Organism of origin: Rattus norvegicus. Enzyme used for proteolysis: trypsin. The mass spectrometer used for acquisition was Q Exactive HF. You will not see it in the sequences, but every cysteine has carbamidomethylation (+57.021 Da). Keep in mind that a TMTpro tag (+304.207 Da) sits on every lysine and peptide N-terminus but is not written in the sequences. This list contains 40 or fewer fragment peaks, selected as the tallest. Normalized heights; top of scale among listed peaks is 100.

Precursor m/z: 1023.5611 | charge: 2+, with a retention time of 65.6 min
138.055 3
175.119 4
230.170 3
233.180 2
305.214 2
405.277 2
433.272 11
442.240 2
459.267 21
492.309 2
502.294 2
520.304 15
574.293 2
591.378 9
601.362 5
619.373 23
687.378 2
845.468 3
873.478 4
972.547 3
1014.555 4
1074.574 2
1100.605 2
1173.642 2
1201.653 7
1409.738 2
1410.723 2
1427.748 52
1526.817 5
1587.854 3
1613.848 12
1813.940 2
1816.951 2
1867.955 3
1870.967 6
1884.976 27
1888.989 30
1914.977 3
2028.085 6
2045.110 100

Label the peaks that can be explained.
175.119 is y1 | 459.267 is y4 | 574.293 is y5 | 687.378 is y6 | 873.478 is y8 | 972.547 is y9 | 1100.605 is y10 | 1201.653 is y11 | 1427.748 is y13 | 1526.817 is y14 | 1613.848 is y15 | 433.272 is b1 | 520.304 is b2 | 619.373 is b3 | 845.468 is b5 | 1074.574 is b7 | 1173.642 is b8 | 1587.854 is b12 | 442.240 is y4-NH3 | 1409.738 is y13-H2O | 1410.723 is y13-NH3 | 502.294 is b2-H2O | 601.362 is b3-H2O | 405.277 is a1 | 492.309 is a2 | 591.378 is a3 | 1014.555 is p-H2O++ | 305.214 is intact tag

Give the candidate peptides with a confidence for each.
QSVPETQVSVLDNGLR - 99%

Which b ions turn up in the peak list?
b1, b2, b3, b5, b7, b8 and b12.